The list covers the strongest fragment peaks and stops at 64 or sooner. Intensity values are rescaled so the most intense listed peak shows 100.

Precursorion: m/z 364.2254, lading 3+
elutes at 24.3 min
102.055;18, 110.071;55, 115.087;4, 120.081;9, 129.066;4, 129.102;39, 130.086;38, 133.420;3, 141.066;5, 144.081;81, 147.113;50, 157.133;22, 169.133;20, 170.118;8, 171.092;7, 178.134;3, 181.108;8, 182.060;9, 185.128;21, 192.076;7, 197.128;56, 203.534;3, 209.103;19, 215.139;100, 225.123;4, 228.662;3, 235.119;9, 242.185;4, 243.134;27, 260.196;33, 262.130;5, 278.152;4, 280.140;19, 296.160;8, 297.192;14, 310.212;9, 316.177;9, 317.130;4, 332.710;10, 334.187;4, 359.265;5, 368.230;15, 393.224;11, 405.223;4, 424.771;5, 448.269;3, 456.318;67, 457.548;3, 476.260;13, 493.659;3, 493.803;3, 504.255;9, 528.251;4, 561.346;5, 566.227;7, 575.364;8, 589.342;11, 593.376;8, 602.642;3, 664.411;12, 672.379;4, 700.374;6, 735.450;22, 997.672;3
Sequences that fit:
- LELAAHPVIK	99%
Modified residues: none | Calculated mass: 1089.6546 Da | Matched intensity: 74% | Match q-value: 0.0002 | Source protein: Sulfhydryl oxidase (LOC106584316, A0A1S3PBL0) | Neutral mass: 1089.654 Da | Stretches of unproven order: L1-E2
Assigned peaks:
a2 215.14
y4 456.32
internal PV 197.13
immonium H 110.07
y1 147.11
y1-H2O 129.10
y1-NH3 130.09
y2 260.20
b2 243.13
internal LA-CO 157.13
y7 735.45
internal LA 185.13
internal PV-CO 169.13
internal AH 209.10
internal AAH 280.14
immonium E 102.06
y7^2 368.23
y5^2 297.19
y6 664.41
internal LAAH 393.22
y6^2 332.71
internal PVI 310.21
internal HP 235.12
y5 593.38
internal AH-CO 181.11
y8^2 424.77
y3 359.27
y2-H2O 242.19
b2-H2O 225.12
internal AHPV 405.22
internal HPV 334.19
y4^2 228.66

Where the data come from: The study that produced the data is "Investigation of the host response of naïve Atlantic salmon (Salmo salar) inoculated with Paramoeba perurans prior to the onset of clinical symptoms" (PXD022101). Sample species: Salmo salar. Cleavage enzyme: trypsin. The instrument was Q Exactive, and the fragmentation method was HCD.